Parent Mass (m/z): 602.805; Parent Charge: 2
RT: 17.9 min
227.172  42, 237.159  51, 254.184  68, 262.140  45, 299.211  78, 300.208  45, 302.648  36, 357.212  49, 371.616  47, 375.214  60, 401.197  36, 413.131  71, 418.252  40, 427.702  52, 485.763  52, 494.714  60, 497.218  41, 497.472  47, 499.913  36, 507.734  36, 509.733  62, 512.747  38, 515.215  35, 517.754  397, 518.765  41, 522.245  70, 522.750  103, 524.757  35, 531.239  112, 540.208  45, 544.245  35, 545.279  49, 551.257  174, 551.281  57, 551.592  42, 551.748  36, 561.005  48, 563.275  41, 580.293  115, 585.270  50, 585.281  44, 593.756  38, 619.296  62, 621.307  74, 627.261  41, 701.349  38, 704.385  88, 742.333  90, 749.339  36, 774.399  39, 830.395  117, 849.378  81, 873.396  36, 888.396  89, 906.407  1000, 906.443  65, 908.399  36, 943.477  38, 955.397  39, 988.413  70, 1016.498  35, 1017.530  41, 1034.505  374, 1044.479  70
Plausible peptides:
- (+57.02)-LKGTEDELDK, probability 80%
Observed mass: 1203.595 Da
Peak identities:
906.407	y8
517.754	y9++
1034.505	y9
830.395	b7
888.396	y8-H2O
849.378	y7
299.211	b2
619.296	y5
357.212	y3-H2O
262.140	y2
701.349	b6
943.477	b8
1016.498	y9-H2O

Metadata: The sample derives from Homo sapiens. Recorded for this sample: strain: FreeStyle 293-F; material: cells; treatment: glucagon (1-29); dose: 1 µM; time: 10 min. Cleavage enzyme: trypsin.